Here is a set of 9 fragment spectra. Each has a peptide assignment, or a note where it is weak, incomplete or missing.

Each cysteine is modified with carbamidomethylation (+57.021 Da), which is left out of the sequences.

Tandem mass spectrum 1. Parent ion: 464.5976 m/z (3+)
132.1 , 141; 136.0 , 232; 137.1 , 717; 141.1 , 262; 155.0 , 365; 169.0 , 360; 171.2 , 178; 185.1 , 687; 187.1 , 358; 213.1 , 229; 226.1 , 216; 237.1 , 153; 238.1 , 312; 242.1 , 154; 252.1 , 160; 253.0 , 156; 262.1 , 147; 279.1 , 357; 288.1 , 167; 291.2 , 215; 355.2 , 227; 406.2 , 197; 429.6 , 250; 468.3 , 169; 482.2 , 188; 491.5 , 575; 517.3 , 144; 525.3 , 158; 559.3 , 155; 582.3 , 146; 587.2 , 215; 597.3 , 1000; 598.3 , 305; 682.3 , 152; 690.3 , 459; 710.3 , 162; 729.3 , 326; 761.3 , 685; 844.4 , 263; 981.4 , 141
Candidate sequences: {"VLVVHDGFEGLAK(+8.01)": "98%"}
Annotated peaks: 137.1 y(1)-H2O, 155.0 y(1), 185.1 a(2), 213.1 b(2), 226.1 y(2), 482.2 y(9)-H2O 2+, 491.5 y(9) 2+, 525.3 y(5), 729.3 y(7), 844.4 y(8), 981.4 y(9)

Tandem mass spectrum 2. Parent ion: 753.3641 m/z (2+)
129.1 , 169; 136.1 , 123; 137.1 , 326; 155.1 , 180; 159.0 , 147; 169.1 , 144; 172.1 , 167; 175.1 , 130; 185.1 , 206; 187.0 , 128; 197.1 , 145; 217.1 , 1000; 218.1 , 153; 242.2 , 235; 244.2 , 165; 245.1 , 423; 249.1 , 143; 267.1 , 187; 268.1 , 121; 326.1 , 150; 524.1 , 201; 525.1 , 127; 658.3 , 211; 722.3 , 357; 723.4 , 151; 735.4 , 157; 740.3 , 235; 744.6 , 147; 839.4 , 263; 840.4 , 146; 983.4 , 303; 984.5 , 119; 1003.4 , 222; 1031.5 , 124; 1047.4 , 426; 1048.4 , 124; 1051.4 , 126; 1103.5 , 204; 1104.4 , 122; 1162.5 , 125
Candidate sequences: not identified

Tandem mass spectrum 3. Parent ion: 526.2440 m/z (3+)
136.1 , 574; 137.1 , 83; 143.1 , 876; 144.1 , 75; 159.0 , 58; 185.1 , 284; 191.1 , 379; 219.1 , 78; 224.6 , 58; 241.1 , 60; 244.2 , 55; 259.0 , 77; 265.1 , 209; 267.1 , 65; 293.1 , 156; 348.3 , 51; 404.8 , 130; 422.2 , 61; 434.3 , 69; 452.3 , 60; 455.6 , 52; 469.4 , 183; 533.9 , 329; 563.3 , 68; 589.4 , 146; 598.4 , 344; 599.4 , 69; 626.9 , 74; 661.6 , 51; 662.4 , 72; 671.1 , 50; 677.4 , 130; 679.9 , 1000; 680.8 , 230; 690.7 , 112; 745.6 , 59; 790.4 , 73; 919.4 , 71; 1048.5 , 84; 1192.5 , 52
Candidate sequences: {"SMYEEEINETR(+10.01)R(+10.01)": "99%"}
Annotated peaks: 136.1 imm Y, 185.1 y(1), 191.1 a(2), 219.1 b(2), 348.3 y(5) 2+, 404.8 y(6) 2+, 434.3 y(3)-H2O, 452.3 y(3), 469.4 y(7) 2+, 533.9 y(8) 2+, 589.4 y(9)-H2O 2+, 598.4 y(9) 2+, 677.4 y(5)-H2O, 679.9 y(10) 2+, 745.6 y(11) 2+, 790.4 y(6)-H2O, 919.4 y(7)-H2O, 1048.5 y(8)-H2O

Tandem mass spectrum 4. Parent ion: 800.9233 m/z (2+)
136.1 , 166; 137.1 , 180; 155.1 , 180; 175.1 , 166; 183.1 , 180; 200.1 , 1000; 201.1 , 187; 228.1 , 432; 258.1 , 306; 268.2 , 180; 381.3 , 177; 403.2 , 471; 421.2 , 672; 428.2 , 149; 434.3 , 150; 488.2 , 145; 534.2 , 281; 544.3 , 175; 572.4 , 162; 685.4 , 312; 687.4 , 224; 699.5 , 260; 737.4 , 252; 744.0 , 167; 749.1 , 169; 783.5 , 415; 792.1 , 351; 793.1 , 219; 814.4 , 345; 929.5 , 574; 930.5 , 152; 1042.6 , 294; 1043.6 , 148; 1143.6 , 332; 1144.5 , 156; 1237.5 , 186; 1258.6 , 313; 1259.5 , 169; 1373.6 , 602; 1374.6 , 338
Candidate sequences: {"NLDDTIDDEK(+8.01)LR(+10.01)K(+8.01)": "99%"}
Annotated peaks: 137.1 y(1)-H2O, 155.1 y(1), 200.1 a(2), 228.1 b(2), 434.3 y(3), 572.4 y(9) 2+, 687.4 y(11) 2+, 699.5 y(5), 744.0 y(12) 2+, 792.1 precursor-H2O 2+, 814.4 y(6), 929.5 y(7), 930.5 y(7) 13C, 1042.6 y(8), 1043.6 y(8) 13C, 1143.6 y(9), 1144.5 y(9) 13C, 1258.6 y(10), 1259.5 y(10) 13C, 1373.6 y(11), 1374.6 y(11) 13C

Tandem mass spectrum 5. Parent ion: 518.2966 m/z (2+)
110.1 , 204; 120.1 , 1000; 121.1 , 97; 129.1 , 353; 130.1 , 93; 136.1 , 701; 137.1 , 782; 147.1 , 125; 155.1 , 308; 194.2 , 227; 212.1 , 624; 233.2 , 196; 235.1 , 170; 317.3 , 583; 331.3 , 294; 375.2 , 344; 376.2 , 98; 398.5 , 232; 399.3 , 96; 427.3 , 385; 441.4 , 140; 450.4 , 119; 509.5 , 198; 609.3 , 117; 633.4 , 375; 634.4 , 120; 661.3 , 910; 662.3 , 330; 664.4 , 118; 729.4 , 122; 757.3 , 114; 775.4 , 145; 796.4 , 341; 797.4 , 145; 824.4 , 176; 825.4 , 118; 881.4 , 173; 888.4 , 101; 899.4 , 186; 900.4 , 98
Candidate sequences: {"FLR(+10.01)PHYGK(+8.01)": "99%"}
Annotated peaks: 110.1 imm H, 136.1 imm Y, 137.1 y(1)-H2O, 155.1 y(1), 194.2 y(2)-H2O, 212.1 y(2), 233.2 a(2), 331.3 b(5) 2+, 375.2 y(3), 376.2 y(3) 13C, 427.3 b(3), 441.4 b(7) 2+, 509.5 precursor-H2O 2+, 609.3 y(5), 661.3 b(5), 662.3 b(5) 13C, 757.3 y(6)-H2O, 775.4 y(6), 824.4 b(6), 825.4 b(6) 13C, 881.4 b(7), 888.4 y(7)

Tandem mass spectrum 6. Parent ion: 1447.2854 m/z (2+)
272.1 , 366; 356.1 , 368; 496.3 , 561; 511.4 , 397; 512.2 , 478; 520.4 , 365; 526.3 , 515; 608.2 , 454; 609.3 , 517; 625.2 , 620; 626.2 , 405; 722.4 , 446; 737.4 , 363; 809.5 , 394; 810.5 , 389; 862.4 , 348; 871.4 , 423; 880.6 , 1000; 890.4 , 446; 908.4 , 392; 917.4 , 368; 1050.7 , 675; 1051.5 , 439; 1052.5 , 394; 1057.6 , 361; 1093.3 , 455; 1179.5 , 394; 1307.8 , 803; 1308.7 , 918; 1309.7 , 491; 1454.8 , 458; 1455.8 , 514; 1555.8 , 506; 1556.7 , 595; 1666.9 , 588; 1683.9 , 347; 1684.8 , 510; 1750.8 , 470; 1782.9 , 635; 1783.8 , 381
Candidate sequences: unassigned

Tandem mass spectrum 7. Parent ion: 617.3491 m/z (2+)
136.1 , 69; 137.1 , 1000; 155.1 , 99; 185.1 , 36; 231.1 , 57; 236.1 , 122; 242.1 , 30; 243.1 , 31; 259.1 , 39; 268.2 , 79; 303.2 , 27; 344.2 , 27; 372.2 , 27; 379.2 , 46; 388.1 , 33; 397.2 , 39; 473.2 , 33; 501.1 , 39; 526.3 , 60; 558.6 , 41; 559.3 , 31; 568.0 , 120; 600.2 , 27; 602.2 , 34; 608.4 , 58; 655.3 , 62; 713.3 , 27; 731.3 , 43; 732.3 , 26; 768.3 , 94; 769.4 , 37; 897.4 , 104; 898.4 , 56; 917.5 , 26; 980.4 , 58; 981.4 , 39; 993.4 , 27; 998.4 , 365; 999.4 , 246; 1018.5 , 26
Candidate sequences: {"VK(+8.01)TEIEEELK(+8.01)": "99%"}
Annotated peaks: 137.1 y(1)-H2O, 155.1 y(1), 236.1 b(2), 268.2 y(2), 379.2 y(3)-H2O, 397.2 y(3), 526.3 y(4), 568.0 y(9) 2+, 608.4 precursor-H2O 2+, 655.3 y(5), 768.3 y(6), 769.4 y(6) 13C, 897.4 y(7), 898.4 y(7) 13C, 980.4 y(8)-H2O, 998.4 y(8), 999.4 y(8) 13C

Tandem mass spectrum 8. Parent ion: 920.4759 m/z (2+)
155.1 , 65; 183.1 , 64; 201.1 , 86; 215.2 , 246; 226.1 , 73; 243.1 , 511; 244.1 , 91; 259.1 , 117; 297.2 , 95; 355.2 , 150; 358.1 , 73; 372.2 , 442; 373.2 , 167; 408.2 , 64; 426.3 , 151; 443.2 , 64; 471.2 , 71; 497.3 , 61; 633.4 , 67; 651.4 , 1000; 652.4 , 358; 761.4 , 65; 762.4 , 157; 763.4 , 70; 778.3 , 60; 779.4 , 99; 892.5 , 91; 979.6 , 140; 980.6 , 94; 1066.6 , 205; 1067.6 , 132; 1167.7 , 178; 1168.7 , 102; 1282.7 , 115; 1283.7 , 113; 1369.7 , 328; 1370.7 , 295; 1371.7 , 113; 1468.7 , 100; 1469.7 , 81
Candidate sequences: {"IEEVSDTSSLQPQASLK(+8.01)": "99%"}
Annotated peaks: 155.1 y(1), 215.2 a(2), 226.1 b(2)-NH3, 243.1 b(2), 355.2 y(3), 372.2 b(3), 408.2 y(4)-H2O, 426.3 y(4), 443.2 a(4), 471.2 b(4), 633.4 y(6)-H2O, 651.4 y(6), 652.4 y(6) 13C, 761.4 y(7)-H2O, 762.4 y(7)-NH3, 763.4 y(7)-NH3 13C, 779.4 y(7), 892.5 y(8), 979.6 y(9), 980.6 y(9) 13C, 1066.6 y(10), 1067.6 y(10) 13C, 1167.7 y(11), 1168.7 y(11) 13C, 1282.7 y(12), 1283.7 y(12) 13C, 1369.7 y(13), 1370.7 y(13) 13C, 1468.7 y(14) or b(14)-NH3

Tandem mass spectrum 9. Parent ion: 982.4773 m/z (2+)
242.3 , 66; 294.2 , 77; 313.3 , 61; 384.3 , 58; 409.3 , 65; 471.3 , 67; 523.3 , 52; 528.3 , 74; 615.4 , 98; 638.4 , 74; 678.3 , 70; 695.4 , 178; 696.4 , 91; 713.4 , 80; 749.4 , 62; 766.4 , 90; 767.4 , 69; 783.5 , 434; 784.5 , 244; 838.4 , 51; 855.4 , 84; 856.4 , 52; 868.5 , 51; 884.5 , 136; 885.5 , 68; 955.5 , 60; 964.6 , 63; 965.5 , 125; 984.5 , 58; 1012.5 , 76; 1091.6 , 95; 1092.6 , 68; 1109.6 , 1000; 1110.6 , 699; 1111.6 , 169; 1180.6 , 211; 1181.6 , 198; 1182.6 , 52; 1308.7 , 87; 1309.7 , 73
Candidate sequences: {"EPLSNDGAAPGATPASGSAASK(+8.01)": "99%"}
Annotated peaks: 242.3 y(2), 313.3 y(3), 384.3 y(4), 409.3 b(4)-H2O, 471.3 y(5), 523.3 b(5)-H2O, 528.3 y(6), 615.4 y(7), 638.4 b(6)-H2O, 695.4 b(7)-H2O, 713.4 b(7), 766.4 b(8)-H2O or y(9)-NH3, 783.5 y(9), 838.4 b(9)-NH3, 855.4 b(9), 856.4 b(9) 13C, 884.5 y(10), 885.5 y(10) 13C, 955.5 y(11), 1012.5 y(12), 1091.6 y(13)-H2O, 1109.6 y(13), 1110.6 y(13) 13C, 1180.6 y(14), 1181.6 b(13), 1182.6 b(13) 13C, 1308.7 y(16), 1309.7 y(16) 13C

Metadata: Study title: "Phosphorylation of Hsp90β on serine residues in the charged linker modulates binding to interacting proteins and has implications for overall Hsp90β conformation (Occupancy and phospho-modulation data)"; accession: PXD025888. The sample derives from Homo sapiens. Mass spectrometer used: Orbitrap Fusion. Fragment tolerance: 0.5 m/z.